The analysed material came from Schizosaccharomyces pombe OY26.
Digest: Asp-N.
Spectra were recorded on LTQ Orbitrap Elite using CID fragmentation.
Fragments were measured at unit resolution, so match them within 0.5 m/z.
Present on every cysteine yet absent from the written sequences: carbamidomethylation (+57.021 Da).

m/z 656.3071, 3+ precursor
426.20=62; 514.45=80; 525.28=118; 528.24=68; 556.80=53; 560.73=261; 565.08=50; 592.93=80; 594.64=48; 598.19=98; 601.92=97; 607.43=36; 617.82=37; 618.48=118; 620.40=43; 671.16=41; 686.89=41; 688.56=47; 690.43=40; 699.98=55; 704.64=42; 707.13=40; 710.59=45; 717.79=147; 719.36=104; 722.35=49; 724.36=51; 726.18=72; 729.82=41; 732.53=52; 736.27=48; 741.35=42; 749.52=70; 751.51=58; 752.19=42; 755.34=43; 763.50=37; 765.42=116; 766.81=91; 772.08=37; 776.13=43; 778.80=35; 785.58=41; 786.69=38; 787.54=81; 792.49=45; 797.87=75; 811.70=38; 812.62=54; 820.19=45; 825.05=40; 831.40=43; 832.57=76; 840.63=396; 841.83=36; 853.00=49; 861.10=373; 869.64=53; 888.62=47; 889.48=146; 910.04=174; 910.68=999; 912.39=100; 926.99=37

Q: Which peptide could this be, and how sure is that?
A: DGDPQLRSWFFSHFVE
How sure: 99%

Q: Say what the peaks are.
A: 618.48 = y5; 765.42 = y6; 912.39 = y7; 840.63 = y13^2; 560.73 = y13^3; 601.92 = b10^2; 787.54 = b13^2; 861.10 = b14^2; 910.68 = b15^2

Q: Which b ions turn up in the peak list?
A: b10, b13, b14 and b15.

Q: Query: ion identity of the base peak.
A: m/z 910.68 corresponds to b15^2, i.e. the first 15 residues (DGDPQLRSWFFSHFV), charge 2+.

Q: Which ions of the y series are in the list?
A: y5, y6, y7 and y13.